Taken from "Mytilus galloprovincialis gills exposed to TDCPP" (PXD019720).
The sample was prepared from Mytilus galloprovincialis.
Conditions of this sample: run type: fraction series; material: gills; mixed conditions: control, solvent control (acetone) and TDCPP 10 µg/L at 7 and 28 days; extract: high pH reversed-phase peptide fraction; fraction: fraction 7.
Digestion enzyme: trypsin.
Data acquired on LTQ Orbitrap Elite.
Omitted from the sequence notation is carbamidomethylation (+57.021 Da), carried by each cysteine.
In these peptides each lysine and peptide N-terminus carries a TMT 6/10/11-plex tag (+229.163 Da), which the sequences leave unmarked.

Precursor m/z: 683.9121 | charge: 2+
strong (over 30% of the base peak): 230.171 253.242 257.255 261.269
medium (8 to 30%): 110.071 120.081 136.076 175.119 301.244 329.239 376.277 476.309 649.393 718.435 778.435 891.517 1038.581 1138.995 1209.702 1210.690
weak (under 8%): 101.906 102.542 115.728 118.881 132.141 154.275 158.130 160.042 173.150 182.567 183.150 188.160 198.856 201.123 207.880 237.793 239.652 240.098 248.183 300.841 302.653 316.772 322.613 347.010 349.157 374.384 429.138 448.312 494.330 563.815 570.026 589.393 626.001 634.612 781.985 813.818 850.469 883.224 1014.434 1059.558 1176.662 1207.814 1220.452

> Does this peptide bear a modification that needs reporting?
No.

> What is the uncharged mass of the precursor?
Evaluating 2 × (m/z − 1.00728) gives 1365.810 Da.

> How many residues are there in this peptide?
The peptide has 7 residues.

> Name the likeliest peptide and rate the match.
VFIECLK (highly likely)

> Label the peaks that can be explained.
cleaved tag at 230.171; b2 at 476.309; b1 at 329.239; a1 at 301.244; y6 at 1038.581; y1 at 376.277; b4 at 718.435; y3 at 649.393; y4 at 778.435; immonium F at 120.081; y5 at 891.517; b3 at 589.393; a2 at 448.312

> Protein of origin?
E3 ubiquitin-protein ligase UBR4 (MGAL_10B022926, A0A8B6FN33), residues 552 to 558 (shared; other genes: 1).

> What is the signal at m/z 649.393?
The ion at m/z 649.393 is y3, corresponding to the last 3 residues (CLK), charge 1+.

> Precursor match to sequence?
0.0 ppm, based on a calculated m/z of 683.9121.

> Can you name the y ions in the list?
y1, y3, y4, y5 and y6.